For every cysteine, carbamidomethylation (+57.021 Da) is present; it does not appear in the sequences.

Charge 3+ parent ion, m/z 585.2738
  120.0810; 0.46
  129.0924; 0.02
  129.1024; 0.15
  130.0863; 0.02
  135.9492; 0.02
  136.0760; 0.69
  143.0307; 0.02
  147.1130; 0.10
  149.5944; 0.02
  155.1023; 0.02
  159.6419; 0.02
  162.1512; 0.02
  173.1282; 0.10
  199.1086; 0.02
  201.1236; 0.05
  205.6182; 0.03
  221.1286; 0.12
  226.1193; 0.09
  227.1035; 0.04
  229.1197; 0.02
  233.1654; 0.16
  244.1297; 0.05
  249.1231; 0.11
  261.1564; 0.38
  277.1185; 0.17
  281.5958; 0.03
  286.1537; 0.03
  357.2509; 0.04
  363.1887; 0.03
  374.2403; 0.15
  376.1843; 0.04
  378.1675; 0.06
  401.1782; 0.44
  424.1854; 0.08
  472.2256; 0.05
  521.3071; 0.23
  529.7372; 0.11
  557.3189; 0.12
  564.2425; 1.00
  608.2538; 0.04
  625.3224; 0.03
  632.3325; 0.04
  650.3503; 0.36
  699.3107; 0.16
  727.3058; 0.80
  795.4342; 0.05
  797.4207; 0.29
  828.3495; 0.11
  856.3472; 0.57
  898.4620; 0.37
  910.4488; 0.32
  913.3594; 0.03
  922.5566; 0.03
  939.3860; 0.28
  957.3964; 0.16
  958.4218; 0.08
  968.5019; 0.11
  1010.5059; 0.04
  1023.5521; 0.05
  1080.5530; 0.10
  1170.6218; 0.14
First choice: REDYYETFEFINK
Confidence: high
Mods: none
Explained intensity: 78%
Protein: Isocitrate dehydrogenase [NADP] (LOC113504438, A0A7E5WQ99)
Residues: 421-433
Protein's organism: Trichoplusia ni
Observed mass: 1752.800 Da
Peak annotations:
  120.0810; 0.46 = imm. F
  129.0924; 0.02 = ?
  129.1024; 0.15 = y1-H2O+
  130.0863; 0.02 = y1-NH3+
  135.9492; 0.02 = ?
  136.0760; 0.69 = imm. Y
  143.0307; 0.02 = ?
  147.1130; 0.10 = y1+
  149.5944; 0.02 = ?
  155.1023; 0.02 = ?
  159.6419; 0.02 = ?
  162.1512; 0.02 = ?
  173.1282; 0.10 = ?
  199.1086; 0.02 = ?
  201.1236; 0.05 = ?
  205.6182; 0.03 = ?
  221.1286; 0.12 = int TF-CO
  226.1193; 0.09 = ?
  227.1035; 0.04 = ?
  229.1197; 0.02 = ?
  233.1654; 0.16 = ?
  244.1297; 0.05 = y2-NH3+
  249.1231; 0.11 = int TF
  261.1564; 0.38 = y2+
  277.1185; 0.17 = int FE
  281.5958; 0.03 = ?
  286.1537; 0.03 = b2+
  357.2509; 0.04 = ?
  363.1887; 0.03 = ?
  374.2403; 0.15 = y3+
  376.1843; 0.04 = ?
  378.1675; 0.06 = int ETF
  401.1782; 0.44 = b3+
  424.1854; 0.08 = int FEF
  472.2256; 0.05 = ?
  521.3071; 0.23 = y4+
  529.7372; 0.11 = ?
  557.3189; 0.12 = ?
  564.2425; 1.00 = b4+
  608.2538; 0.04 = b9-H2O++
  625.3224; 0.03 = ?
  632.3325; 0.04 = ?
  650.3503; 0.36 = y5+
  699.3107; 0.16 = a5+
  727.3058; 0.80 = b5+
  795.4342; 0.05 = ?
  797.4207; 0.29 = y6+
  828.3495; 0.11 = a6+
  856.3472; 0.57 = b6+
  898.4620; 0.37 = y7+
  910.4488; 0.32 = ?
  913.3594; 0.03 = ?
  922.5566; 0.03 = ?
  939.3860; 0.28 = b7-H2O+
  957.3964; 0.16 = b7+
  958.4218; 0.08 = ?
  968.5019; 0.11 = ?
  1010.5059; 0.04 = ?
  1023.5521; 0.05 = ?
  1080.5530; 0.10 = ?
  1170.6218; 0.14 = ?

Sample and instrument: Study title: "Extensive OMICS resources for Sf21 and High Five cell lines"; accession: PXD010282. Organisms in this study: Spodoptera frugiperda and Trichoplusia ni. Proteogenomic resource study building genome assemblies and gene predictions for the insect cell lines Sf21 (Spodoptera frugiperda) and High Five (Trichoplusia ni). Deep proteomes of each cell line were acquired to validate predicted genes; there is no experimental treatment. The sample: strain: High Five; material: cells; extract: tryptic peptides, high pH reversed-phase prefractionated; method: MaxQuant Andromeda peak list, HCD FTMS. The peptides come from proteins digested with trypsin. These are deconvoluted peaks, so an ion of higher charge, the precursor included, can appear at its 1+ m/z.